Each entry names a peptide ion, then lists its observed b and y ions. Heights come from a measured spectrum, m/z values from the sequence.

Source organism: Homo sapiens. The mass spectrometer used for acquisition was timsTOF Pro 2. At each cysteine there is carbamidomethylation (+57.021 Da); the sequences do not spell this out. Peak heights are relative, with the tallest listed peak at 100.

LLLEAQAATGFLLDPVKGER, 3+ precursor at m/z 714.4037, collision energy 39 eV
227.175  48 b(2) / 457.259  75 y(8)(2+) / 489.278  45 y(4) / 513.801  48 y(9)(2+) / 615.846  66 y(11)(2+) / 666.370  47 y(12)(2+) / 668.398  36 b(6) / 685.399  59 y(6) / 701.888  96 y(13)(2+) / 739.435  41 b(7)
800.426  43 y(7) / 801.436  32 y(15)(2+) / 836.954  43 y(16)(2+) / 901.476  67 y(17)(2+) / 913.510  38 y(8) / 958.018  34 y(18)(2+) / 1014.560  100 y(19)(2+) / 1026.594  29 y(9) / 1115.609  41 b(11) / 1173.663  17 y(10)
1230.684  46 y(11) / 1331.732  33 y(12) / 1402.769  42 y(13) / 1473.806  9 y(14)

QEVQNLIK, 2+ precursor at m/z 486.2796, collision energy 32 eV
357.177  47 b(3) / 373.281  57 y(3) / 485.235  91 b(4) / 487.324  50 y(4) / 599.278  9 b(5) / 615.382  100 y(5) / 714.451  44 y(6) / 843.493  33 y(7)

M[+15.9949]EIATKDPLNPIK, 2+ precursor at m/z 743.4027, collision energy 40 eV
277.085  100 b(2) / 357.250  57 y(3) / 390.169  45 b(3) / 461.206  16 b(4) / 471.293  25 y(4) / 681.429  45 y(6) / 690.349  30 b(6) / 796.456  26 y(7) / 805.376  26 b(7) / 924.551  27 y(8)
1015.513  30 b(9) / 1025.599  5 y(9) / 1096.636  43 y(10) / 1129.556  24 b(10) / 1339.693  19 b(12)